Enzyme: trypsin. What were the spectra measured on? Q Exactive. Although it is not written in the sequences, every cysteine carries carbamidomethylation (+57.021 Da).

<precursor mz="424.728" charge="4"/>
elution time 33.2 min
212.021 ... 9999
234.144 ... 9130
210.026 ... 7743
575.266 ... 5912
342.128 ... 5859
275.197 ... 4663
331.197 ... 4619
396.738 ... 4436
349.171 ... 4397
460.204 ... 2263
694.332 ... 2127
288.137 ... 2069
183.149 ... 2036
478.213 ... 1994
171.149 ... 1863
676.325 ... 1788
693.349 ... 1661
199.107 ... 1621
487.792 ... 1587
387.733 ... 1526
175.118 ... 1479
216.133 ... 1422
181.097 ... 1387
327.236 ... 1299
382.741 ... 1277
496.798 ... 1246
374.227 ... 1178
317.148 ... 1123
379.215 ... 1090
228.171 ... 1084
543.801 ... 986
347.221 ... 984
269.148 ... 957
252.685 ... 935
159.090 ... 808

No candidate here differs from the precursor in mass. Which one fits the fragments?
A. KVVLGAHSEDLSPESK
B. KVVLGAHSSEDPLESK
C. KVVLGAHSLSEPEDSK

Select C (KVVLGAHSLSEPEDSK).

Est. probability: 99%
Assignments: y2 at 234.14, y5 at 575.27, int PED at 342.13, b8^2+ at 396.74, y3 at 349.17, y4-H2O at 460.20, y5^2+ at 288.14, y4 at 478.21, y13-H2O^2+ at 676.33, b10-H2O^2+ at 487.79, b8-H2O^2+ at 387.73, y2-H2O at 216.13, b3 at 327.24, b10^2+ at 496.80, b2 at 228.17